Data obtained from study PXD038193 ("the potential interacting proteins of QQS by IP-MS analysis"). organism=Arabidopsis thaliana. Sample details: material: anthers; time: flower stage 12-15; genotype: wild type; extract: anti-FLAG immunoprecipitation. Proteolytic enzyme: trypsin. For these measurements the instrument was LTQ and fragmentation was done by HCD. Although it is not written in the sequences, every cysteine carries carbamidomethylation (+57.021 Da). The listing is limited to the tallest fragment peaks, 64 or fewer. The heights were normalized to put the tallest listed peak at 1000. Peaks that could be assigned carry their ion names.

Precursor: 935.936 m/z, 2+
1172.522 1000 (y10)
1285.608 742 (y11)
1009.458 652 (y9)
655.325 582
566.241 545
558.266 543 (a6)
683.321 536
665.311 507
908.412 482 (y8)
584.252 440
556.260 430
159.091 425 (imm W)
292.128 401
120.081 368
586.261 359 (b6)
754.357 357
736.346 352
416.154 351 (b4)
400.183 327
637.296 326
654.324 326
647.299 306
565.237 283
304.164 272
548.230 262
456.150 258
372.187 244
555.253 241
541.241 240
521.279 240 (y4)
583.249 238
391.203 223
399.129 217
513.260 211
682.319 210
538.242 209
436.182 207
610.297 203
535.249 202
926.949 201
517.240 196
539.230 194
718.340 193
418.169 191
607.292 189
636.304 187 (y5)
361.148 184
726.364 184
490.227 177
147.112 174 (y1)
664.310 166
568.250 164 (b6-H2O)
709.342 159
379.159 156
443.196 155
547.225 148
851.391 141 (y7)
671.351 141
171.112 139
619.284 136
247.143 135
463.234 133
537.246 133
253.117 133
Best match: WGGDGIIYTGSQDCTIK
Match confidence: 0.99
Elemental formula: C81H123N21O28S
Theoretical neutral mass: 1869.8567 Da
Intensity explained: 30%
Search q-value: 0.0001
Residues the ladder does not order: W1-D4, G5-I6, S11-Q12, C14-I16